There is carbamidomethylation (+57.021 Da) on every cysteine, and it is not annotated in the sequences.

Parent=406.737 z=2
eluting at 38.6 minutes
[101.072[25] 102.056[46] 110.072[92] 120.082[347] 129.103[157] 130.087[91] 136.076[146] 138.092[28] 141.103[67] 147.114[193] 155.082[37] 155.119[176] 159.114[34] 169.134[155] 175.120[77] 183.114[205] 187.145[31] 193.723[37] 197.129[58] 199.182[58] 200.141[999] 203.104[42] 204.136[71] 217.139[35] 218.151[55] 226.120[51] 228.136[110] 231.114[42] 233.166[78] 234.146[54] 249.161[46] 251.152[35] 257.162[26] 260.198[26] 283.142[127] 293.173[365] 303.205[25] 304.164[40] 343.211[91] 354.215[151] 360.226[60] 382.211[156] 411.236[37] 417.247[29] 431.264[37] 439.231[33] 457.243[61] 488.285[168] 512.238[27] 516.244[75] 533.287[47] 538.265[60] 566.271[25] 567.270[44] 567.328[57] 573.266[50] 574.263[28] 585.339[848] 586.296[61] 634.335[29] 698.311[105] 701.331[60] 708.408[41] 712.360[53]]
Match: NLPGAGVGK, 99%
Molecular formula: C35H61N11O11
Calculated monoisotopic mass: 811.4552 Da
Bond coverage: 7 of 8
From protein: Transforming acidic coiled-coil-containing protein 2 (TACC2, O95359)
Residues: 1508-1516
Precursor neutral mass: 811.459 Da
Peaks accounted for:
- y1-H2O, 129.10
- y1-NH3, 130.09
- y1, 147.11
- int. PG, 155.08
- a2, 200.14
- y2, 204.14
- int. PGA, 226.12
- b2, 228.14
- int. PGAG, 283.14
- y7++, 293.17
- y3, 303.21
- a4, 354.22
- y4, 360.23
- b4, 382.21
- y5, 431.26
- int. PGAGVG, 439.23
- y6, 488.29
- y7, 585.34

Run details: Sampled organism(s): Homo sapiens. Conditions of this sample: material: saliva; clinical group: healthy. Proteins were cut into peptides with trypsin. For these spectra the fragmentation method was HCD.